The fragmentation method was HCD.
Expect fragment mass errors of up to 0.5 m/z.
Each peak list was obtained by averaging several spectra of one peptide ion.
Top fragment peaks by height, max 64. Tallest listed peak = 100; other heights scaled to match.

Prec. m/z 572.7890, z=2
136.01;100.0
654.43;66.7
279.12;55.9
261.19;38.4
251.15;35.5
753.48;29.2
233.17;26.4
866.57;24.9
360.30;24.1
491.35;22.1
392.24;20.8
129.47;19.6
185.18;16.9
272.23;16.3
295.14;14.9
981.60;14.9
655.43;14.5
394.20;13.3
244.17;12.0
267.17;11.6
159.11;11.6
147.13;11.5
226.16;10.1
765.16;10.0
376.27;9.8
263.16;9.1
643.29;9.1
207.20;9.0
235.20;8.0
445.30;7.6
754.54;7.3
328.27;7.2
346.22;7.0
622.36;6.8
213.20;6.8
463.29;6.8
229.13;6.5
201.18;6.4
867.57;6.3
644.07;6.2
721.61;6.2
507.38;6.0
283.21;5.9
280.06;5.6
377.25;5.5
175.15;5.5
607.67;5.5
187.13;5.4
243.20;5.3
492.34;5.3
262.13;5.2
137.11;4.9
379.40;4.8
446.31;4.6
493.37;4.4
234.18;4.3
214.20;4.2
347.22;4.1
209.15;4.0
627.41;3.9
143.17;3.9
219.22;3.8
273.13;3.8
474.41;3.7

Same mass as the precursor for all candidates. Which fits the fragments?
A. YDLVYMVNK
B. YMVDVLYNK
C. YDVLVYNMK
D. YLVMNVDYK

Option A.

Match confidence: near certain
Interpreted peaks:
147.13  y1
243.20  y2-H2O
244.17  y2-NH3
251.15  a2
261.19  y2
279.12  b2
360.30  y3
392.24  b3
463.29  a4
491.35  y4 or b4
654.43  y5
655.43  y5 isotope
753.48  y6
754.54  y6 isotope
866.57  y7
867.57  y7 isotope
981.60  y8